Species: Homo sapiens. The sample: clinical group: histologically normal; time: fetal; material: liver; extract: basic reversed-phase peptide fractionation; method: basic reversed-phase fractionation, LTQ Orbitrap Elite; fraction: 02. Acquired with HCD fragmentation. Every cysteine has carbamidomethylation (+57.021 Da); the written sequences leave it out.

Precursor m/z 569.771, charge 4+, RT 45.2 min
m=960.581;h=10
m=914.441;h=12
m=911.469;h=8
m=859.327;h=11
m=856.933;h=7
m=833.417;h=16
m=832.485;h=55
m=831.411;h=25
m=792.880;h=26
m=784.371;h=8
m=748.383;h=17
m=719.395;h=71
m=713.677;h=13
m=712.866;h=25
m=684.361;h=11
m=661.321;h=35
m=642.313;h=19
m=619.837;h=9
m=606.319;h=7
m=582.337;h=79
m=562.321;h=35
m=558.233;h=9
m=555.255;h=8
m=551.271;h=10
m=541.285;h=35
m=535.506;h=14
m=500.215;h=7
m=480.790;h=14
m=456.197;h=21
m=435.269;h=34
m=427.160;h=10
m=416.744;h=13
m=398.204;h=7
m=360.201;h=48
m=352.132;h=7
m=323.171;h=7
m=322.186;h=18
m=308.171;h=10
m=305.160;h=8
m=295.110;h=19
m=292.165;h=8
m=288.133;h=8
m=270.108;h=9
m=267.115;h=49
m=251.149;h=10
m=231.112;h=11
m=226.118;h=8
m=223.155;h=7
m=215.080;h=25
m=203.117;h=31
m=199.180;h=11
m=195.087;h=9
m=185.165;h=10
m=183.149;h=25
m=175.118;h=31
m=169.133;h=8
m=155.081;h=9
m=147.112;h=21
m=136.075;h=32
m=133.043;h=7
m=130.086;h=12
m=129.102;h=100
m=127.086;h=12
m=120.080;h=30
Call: M[+15.9949]FGPDKCGEDYKLHFIFR - 99%
Modified residues: oxidation on M1
Matched intensity: 63%
Bonds covered: 16 of 17
Measured neutral mass: 2275.055 Da
Stretches of unproven order: M1-F2
Peak assignments:
m=960.581;h=10 (y7)
m=914.441;h=12 (y14(2+))
m=911.469;h=8 (?)
m=859.327;h=11 (?)
m=856.933;h=7 (y13(2+))
m=833.417;h=16 (?)
m=832.485;h=55 (y6)
m=831.411;h=25 (?)
m=792.880;h=26 (y12(2+))
m=784.371;h=8 (y12-NH3(2+))
m=748.383;h=17 (?)
m=719.395;h=71 (y5)
m=713.677;h=13 (?)
m=712.866;h=25 (y11(2+))
m=684.361;h=11 (y10(2+))
m=661.321;h=35 (y16(3+))
m=642.313;h=19 (y15(3+))
m=619.837;h=9 (y9(2+))
m=606.319;h=7 (?)
m=582.337;h=79 (y4)
m=562.321;h=35 (y8(2+))
m=558.233;h=9 (internal PDKCG)
m=555.255;h=8 (?)
m=551.271;h=10 (?)
m=541.285;h=35 (?)
m=535.506;h=14 (?)
m=500.215;h=7 (b5-CH4SO)
m=480.790;h=14 (y7(2+))
m=456.197;h=21 (?)
m=435.269;h=34 (y3)
m=427.160;h=10 (?)
m=416.744;h=13 (y6(2+))
m=398.204;h=7 (internal GPDK)
m=360.201;h=48 (y5(2+))
m=352.132;h=7 (b3)
m=323.171;h=7 (?)
m=322.186;h=18 (y2)
m=308.171;h=10 (?)
m=305.160;h=8 (y2-NH3)
m=295.110;h=19 (b2)
m=292.165;h=8 (internal YK)
m=288.133;h=8 (b3-CH4SO)
m=270.108;h=9 (internal GPD)
m=267.115;h=49 (a2)
m=251.149;h=10 (internal LH)
m=231.112;h=11 (b2-CH4SO)
m=226.118;h=8 (?)
m=223.155;h=7 (internal LH-CO)
m=215.080;h=25 (?)
m=203.117;h=31 (?)
m=199.180;h=11 (?)
m=195.087;h=9 (?)
m=185.165;h=10 (?)
m=183.149;h=25 (?)
m=175.118;h=31 (y1)
m=169.133;h=8 (?)
m=155.081;h=9 (internal GP)
m=147.112;h=21 (?)
m=136.075;h=32 (imm(Y))
m=133.043;h=7 (imm(C(cam)))
m=130.086;h=12 (?)
m=129.102;h=100 (?)
m=127.086;h=12 (internal GP-CO)
m=120.080;h=30 (imm(F))